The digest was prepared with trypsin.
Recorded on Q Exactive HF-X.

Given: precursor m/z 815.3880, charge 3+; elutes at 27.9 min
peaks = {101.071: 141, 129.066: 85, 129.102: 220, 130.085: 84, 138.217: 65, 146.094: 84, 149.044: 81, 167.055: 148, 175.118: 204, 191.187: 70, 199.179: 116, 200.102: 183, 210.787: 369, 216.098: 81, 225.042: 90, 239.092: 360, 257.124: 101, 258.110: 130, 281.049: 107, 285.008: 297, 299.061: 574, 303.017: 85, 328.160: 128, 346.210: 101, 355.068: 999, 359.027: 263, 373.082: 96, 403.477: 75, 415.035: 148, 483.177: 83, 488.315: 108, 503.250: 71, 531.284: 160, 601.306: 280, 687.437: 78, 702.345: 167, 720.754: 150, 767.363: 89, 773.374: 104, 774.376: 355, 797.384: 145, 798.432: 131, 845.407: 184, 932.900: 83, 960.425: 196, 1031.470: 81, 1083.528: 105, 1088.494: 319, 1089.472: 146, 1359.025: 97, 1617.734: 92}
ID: LLEM[Oxidation]AQAQQAQQGADAGADNAAQK (confidence 0.90)
Modified residues: oxidation on M4
Formula: C98H162N32O39S
Calculated monoisotopic mass: 2443.1398 Da
Mass error: +1.0 ppm
Intensity explained: 34%
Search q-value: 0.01
Neutral mass: 2443.142 Da
Labelled peaks: Q immonium at 101.071 | y1-H2O at 129.102 | y1-NH3 at 130.085 | a2 at 199.179 | internal AGA at 200.102 | internal QGA at 257.124 | internal ADA at 258.110 | internal QAQ at 328.160 | y3 at 346.210 | b4 at 503.250 | y5 at 531.284 | b6 at 702.345 | b7 at 773.374 | y8 at 774.376 | y9 at 845.407 | y10 at 960.425 | y11 at 1031.470 | b10-NH3 at 1083.528 | y12 at 1088.494